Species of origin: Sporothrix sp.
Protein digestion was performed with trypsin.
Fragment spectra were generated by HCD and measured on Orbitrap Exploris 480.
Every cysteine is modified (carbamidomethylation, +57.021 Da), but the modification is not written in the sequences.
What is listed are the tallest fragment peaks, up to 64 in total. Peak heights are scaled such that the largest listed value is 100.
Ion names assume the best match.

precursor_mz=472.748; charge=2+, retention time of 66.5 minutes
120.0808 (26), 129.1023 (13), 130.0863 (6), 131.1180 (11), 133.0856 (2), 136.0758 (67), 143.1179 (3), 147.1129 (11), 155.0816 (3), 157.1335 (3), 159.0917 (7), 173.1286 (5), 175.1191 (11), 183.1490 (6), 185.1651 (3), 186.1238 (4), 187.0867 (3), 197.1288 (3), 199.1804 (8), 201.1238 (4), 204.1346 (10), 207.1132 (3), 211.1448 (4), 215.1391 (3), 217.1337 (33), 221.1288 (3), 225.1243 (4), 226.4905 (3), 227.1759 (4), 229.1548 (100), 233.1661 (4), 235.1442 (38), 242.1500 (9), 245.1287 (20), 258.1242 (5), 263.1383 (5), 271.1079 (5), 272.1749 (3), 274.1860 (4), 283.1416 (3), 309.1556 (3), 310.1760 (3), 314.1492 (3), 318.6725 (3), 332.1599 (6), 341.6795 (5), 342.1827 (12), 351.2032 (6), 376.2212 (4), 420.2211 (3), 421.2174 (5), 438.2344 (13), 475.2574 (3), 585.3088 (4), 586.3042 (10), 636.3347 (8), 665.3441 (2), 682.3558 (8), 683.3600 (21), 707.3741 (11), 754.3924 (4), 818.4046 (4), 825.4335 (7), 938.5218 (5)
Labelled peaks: Imm-F = 120.0808, y1-H2O = 129.1023, y1-NH3 = 130.0863, Imm-Y = 136.0758, y1 = 147.1129, y2-H2O = 186.1238, y2 = 204.1346, a2 = 235.1442, b2-H2O = 245.1287, b2 = 263.1383, internal PFS-H2O = 314.1492, internal PFS = 332.1599, y6²⁺ = 341.6795, b3-H2O = 342.1827, y3 = 351.2032, y4-H2O = 420.2211, y4 = 438.2344, y5 = 585.3088, y6 = 682.3558
Peptide: YVPFSFGK
How sure: near certain
PTMs: none
Molecular formula: C48H65N9O11
Backbone bonds with an ion: 6 of 7
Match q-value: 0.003